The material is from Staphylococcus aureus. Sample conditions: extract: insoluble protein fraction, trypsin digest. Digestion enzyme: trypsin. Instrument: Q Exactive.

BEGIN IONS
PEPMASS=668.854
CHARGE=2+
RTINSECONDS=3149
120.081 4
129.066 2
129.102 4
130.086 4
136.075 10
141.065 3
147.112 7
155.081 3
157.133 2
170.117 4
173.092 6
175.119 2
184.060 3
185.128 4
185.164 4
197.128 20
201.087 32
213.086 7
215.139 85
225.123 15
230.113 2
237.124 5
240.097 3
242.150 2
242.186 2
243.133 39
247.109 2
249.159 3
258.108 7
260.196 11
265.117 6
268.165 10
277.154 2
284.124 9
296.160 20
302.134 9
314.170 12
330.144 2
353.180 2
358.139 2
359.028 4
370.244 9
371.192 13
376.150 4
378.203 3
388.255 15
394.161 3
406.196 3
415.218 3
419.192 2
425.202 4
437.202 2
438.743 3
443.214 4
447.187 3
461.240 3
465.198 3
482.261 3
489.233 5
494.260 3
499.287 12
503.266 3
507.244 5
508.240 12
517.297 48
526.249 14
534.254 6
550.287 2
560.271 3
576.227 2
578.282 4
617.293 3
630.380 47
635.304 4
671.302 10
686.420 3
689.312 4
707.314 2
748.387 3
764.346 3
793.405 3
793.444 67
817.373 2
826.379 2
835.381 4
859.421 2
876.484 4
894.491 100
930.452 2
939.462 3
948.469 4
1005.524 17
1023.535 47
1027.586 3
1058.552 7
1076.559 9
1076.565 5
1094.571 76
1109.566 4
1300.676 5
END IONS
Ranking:
1. ELAETYIEQLK: very high, 99%
Mods: none
Calculated mass: 1335.6922 Da
Protein match: Peptide methionine sulfoxide reductase MsrA 1 (msrA1, P0A081)
Protein positions: 108-118
Organism: Staphylococcus aureus
Precursor neutral mass: 1335.693 Da
Order taken from the database: E1-L2
Peaks accounted for:
129.102,y1-18
130.086,y1-17
136.075,immonium Y
147.112,y1
157.133,LA-28 internal
173.092,AE-28 internal
185.128,LA internal
201.087,AE internal
215.139,a2
225.123,b2-18
230.113,EQ-28 internal
237.124,TY-28 internal
240.097,EQ-18 internal
242.150,QL internal
242.186,y2-18
243.133,b2
247.109,TY-18 internal
249.159,YI-28 internal
258.108,EQ internal
260.196,y2
265.117,TY internal
277.154,YI internal
284.124,AET-18 internal
296.160,b3-18
302.134,AET internal
314.170,b3
353.180,IEQ-18 internal
370.244,y3-18
371.192,IEQ internal
376.150,ETY-18 internal
378.203,TYI internal
388.255,y3
394.161,ETY internal
406.196,YIE internal
415.218,a4
425.202,b4-18
438.743,y7-18^2
443.214,b4
465.198,AETY internal
499.287,y4-18
503.266,y8-18^2
507.244,ETYI internal
517.297,y4
526.249,b5-18
534.254,YIEQ internal
630.380,y5
689.312,b6-18
793.444,y6
876.484,y7-18
894.491,y7
1005.524,y8-18
1023.535,y8
1076.565,y9-18
1094.571,y9